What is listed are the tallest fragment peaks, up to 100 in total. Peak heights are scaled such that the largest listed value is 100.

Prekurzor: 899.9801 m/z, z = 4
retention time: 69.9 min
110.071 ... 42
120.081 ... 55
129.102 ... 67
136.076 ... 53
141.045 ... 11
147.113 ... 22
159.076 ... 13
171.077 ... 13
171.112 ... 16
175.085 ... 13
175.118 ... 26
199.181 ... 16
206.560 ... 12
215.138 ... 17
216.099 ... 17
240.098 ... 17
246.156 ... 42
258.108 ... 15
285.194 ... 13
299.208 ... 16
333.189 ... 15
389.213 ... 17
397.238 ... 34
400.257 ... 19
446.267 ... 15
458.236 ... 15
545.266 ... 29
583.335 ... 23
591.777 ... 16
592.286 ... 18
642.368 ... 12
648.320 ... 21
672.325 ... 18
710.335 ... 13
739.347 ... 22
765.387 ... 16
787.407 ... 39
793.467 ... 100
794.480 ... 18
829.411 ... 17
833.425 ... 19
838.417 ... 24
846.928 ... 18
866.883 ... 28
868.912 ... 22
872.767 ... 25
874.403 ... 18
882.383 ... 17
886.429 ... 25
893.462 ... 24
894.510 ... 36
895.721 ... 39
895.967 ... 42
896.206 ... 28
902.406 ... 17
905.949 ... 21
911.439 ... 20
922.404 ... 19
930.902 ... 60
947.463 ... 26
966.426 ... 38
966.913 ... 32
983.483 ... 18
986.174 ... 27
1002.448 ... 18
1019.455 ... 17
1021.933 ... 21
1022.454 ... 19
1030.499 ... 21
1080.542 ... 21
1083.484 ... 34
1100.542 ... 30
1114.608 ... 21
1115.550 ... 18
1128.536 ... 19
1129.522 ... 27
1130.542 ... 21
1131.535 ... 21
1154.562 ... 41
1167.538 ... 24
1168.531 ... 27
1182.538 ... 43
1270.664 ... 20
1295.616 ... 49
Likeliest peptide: LGKTEIVQLLLQHMAHPDAATTNGYTPLHISAR
Est. probability: 90%
Elemental formula: C159H258N46O47S | Theoretical neutral mass: 3595.8933 Da | Error: -0.6 ppm | Backbone bonds with an ion: 12 of 32 | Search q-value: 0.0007 | Residues the ladder does not order: L1-G2, E5-N23, P27-L28
Fragment annotation:
110.071 imm(H)
136.076 imm(Y)
171.112 b2
175.118 y1
246.156 y2
258.108 internal DAA
299.208 b3
333.189 y3
397.238 y7²⁺
400.257 b4
446.267 y4
583.335 y5
793.467 y7
894.510 y8
895.721 parent-NH3⁴⁺
895.967 parent-NH3⁴⁺ isotope
1114.608 y10
1270.664 b24²⁺
Another precursor seems to contribute: FLSEHPGGEEVLLEQAGADATESFEDVGHSPDAR [z=4] - y4 458.236, y5 545.266, y7 739.347, y8 838.417, b11 1182.538

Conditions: Species listed for the study: Homo sapiens and Mus musculus. Conditions of this sample: strain: C57BL/6; material: cerebellum; genotype: wild type; extract: whole tissue lysate (8 M urea); method: Orbitrap Exploris 480. The proteins underwent trypsin digestion. Peptides were fragmented with HCD.